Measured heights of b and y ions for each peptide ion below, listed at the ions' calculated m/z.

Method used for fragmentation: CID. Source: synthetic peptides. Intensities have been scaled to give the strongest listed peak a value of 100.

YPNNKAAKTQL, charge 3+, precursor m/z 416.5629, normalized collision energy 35
132.102/1% y1
245.155/1% y4 2+
260.160/1% y2
261.123/2% b2
280.674/1% y5 2+
309.156/1% b5 2+
316.192/2% y6 2+
344.674/4% b6 2+
361.208/3% y3
375.166/1% b3
380.193/2% b7 2+
380.240/2% y7 2+
437.261/2% y8 2+
444.240/1% b8 2+
489.209/3% b4
489.303/3% y4
494.283/21% y9 2+
494.764/21% b9 2+
542.809/100% y10 2+
558.793/7% b10 2+
560.340/8% y5
617.304/4% b5
631.377/5% y6
688.341/1% b6
759.378/1% b7
759.472/1% y7
873.515/1% y8
887.473/1% b8
987.558/1% y9
988.521/1% b9
1084.611/1% y10

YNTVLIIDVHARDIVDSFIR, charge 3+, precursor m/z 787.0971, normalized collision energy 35
278.114/7% b2
288.203/1% y2
319.169/1% y5 2+
379.161/5% b3
425.245/1% y7 2+
435.271/1% y3
478.230/3% b4
482.759/1% y8 2+
522.303/13% y4
560.809/4% y9 2+
591.314/3% b5
596.328/6% y10 2+
620.340/1% b11 2+
637.330/3% y5
664.857/9% y11 2+
698.391/3% b12 2+
704.398/5% b6
714.391/20% y12 2+
736.399/7% y6
755.904/7% b13 2+
771.905/9% y13 2+
812.446/3% b14 2+
817.482/1% b7
828.447/49% y14 2+
849.483/3% y7
861.981/4% b15 2+
884.989/60% y15 2+
919.494/7% b16 2+
932.509/3% b8
941.531/100% y16 2+
963.010/1% b17 2+
964.510/2% y8
1031.577/1% b9
1036.544/2% b18 2+
1093.086/2% b19 2+
1098.610/4% y19 2+
1120.611/1% y9
1168.636/1% b10
1191.648/1% y10
1239.673/1% b11
1328.707/1% y11
1395.774/1% b12
1427.775/1% y12
1542.802/1% y13

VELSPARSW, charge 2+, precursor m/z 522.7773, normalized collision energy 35
205.097/4% y1
229.118/60% b2
260.137/1% y4 2+
292.129/7% y2
308.664/15% y5 2+
342.202/23% b3
352.180/2% y6 2+
377.216/1% b7 2+
408.722/16% y7 2+
420.732/1% b8 2+
429.234/37% b4
448.230/3% y3
473.243/2% y8 2+
519.267/1% y4
526.287/1% b5
597.324/2% b6
616.320/100% y5
703.352/63% y6
753.425/9% b7
816.436/88% y7
840.457/5% b8
945.479/2% y8

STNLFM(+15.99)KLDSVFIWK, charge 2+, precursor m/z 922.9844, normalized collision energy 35
303.130/5% b3
333.192/54% y2
416.214/16% b4
419.710/2% b7 2+
446.276/24% y3
476.252/1% b8 2+
504.282/3% y8 2+
563.282/13% b5
568.329/6% y9 2+
577.282/8% b10 2+
593.345/48% y4
692.413/21% y5
700.350/20% b12 2+
710.318/16% b6
715.381/20% y11 2+
756.892/20% b13 2+
771.923/20% y12 2+
779.445/100% y6
828.945/30% y13 2+
838.413/27% b7
849.932/19% b14 2+
879.468/35% y14 2+
894.472/90% y7
951.497/28% b8
1007.556/52% y8
1066.524/78% b9
1135.651/44% y9
1153.556/10% b10
1252.624/33% b11
1282.686/45% y10
1399.693/24% b12
1429.755/24% y11
1512.777/76% b13
1542.839/5% y12
1656.882/1% y13
1698.856/14% b14